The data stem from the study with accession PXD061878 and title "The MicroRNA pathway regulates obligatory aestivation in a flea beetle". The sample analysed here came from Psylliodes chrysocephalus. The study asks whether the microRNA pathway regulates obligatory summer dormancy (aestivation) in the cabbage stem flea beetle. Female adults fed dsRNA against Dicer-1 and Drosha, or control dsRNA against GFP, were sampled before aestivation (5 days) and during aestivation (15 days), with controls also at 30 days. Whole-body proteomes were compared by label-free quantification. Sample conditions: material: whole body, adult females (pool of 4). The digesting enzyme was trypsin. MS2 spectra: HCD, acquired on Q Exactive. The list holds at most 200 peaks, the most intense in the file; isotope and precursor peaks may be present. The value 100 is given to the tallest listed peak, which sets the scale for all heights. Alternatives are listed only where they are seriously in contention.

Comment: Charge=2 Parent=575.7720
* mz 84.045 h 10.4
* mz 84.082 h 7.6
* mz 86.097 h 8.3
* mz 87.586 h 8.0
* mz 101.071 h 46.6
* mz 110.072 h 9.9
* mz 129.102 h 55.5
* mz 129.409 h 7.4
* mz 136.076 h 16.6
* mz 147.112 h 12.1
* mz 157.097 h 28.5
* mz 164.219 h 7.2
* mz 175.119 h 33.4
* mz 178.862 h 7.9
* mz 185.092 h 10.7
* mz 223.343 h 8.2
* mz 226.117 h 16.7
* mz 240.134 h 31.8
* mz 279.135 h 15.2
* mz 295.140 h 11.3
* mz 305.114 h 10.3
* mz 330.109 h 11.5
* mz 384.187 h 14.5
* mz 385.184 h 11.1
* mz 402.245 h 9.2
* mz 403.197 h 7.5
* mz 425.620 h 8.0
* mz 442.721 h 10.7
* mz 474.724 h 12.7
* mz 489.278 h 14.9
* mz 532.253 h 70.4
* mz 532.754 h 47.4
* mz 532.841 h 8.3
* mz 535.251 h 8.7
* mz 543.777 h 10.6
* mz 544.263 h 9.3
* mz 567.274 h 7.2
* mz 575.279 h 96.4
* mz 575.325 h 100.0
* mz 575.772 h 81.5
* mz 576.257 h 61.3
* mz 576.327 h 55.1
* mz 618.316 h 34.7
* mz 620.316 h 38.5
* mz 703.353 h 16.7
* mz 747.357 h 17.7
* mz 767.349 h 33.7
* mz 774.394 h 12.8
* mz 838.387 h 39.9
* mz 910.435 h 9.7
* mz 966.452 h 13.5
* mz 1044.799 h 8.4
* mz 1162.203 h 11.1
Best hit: SPQAM(+15.99)MGAVSR (prob. 0.98)
Modified residues: oxidation on M5; Formula: C45H79N15O16S2; Share of listed intensity explained: 43%; Cleavages seen: 7 of 10; From protein: ATP synthase subunit f, mitochondrial (PSYICH_LOCUS3112, A0A9P0CMG5); Position in protein: 49-59; Species: Psylliodes chrysocephalus; Order taken from the database: G7-S10
Peaks accounted for: 175.119 [y1], 489.278 [y5], 620.316 [y6], 767.349 [y7], 838.387 [y8], 966.452 [y9], 532.253 [y10++], 185.092 [b2], 384.187 [b4], 703.353 [y7-CH4SO], 774.394 [y8-CH4SO], 474.724 [y9-H2O++], 295.140 [b3-H2O], 157.097 [a2], 575.772 [precursor++], 84.045 [immonium Q-NH3], 101.071 [immonium Q], 532.754 [y10++ isotope]